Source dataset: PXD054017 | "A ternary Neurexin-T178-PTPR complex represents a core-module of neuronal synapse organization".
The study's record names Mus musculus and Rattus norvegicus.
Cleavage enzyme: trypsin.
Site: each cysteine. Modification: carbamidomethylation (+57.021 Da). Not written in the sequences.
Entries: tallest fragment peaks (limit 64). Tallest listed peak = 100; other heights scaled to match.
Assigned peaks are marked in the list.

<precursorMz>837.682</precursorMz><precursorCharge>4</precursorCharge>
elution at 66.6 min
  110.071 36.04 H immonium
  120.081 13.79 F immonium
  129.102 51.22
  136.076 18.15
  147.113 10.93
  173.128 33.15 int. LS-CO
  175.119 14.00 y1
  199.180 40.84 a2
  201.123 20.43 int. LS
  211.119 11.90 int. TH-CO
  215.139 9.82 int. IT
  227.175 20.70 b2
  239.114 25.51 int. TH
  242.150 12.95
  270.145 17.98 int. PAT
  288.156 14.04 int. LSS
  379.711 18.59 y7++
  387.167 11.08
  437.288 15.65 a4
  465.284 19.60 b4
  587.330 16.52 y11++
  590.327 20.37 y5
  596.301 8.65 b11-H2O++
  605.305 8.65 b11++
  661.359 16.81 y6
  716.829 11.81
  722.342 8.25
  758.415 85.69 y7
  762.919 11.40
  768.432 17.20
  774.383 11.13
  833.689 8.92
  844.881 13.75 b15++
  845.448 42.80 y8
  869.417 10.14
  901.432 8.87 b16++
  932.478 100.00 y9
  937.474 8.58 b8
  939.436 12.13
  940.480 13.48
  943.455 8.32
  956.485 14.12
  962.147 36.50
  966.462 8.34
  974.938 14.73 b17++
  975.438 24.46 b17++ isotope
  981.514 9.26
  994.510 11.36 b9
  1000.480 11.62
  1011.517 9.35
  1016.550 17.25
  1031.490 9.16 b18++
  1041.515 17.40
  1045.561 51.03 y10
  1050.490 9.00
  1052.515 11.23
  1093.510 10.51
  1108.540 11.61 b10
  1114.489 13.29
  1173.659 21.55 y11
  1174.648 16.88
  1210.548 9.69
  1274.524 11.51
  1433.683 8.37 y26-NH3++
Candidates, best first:
1. IITHPNFNGNTLDNDIM(ox)LIKLSSPATLNSR, carrying a sodium ion in place of a proton (+21.982 Da) at an undetermined site, probable
Protein match: Trypsin (P00761); Taxon: Sus scrofa; Observed mass: 3346.699 Da